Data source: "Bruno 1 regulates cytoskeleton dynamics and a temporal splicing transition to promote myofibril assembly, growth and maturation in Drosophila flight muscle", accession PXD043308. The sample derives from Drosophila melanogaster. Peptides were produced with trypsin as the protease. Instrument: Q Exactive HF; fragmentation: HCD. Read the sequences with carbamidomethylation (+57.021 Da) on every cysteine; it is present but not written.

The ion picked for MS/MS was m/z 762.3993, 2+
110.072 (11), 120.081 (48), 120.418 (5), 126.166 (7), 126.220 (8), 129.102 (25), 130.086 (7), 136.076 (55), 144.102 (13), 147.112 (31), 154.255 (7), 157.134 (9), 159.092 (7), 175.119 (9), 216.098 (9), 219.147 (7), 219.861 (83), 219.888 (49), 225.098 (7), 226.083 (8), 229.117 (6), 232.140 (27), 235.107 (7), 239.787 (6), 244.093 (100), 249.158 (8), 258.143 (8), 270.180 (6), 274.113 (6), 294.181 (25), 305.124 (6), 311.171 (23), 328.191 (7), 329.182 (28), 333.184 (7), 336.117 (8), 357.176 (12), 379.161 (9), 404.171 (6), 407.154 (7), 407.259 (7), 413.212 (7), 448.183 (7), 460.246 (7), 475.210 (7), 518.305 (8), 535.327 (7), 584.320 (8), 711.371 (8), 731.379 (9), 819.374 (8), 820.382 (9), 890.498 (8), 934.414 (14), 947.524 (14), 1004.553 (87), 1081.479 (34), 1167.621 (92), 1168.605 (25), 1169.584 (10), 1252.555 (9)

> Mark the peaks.
y(1)	147.11
y(2)	294.18
y(3)	407.26
y(4)	535.33
y(8)	890.50
y(9)	947.52
y(10)	1004.55
y(11)	1167.62
y(11) 2+	584.32
b(3)	244.09
b(4)	357.18
y(1)-H2O	129.10
y(1)-NH3	130.09
y(4)-NH3	518.31
b(3)-H2O	226.08
a(3)	216.10
a(4)	329.18
immonium F	120.08
immonium Y	136.08

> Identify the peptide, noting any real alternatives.
1) GDAIYGGGNALQLFK (confident)

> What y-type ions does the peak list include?
y1, y2, y3, y4, y8, y9, y10 and y11.

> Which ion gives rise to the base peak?
The identity of the m/z 244.093 peak is b(3): the first 3 residues (GDA), charge 1+.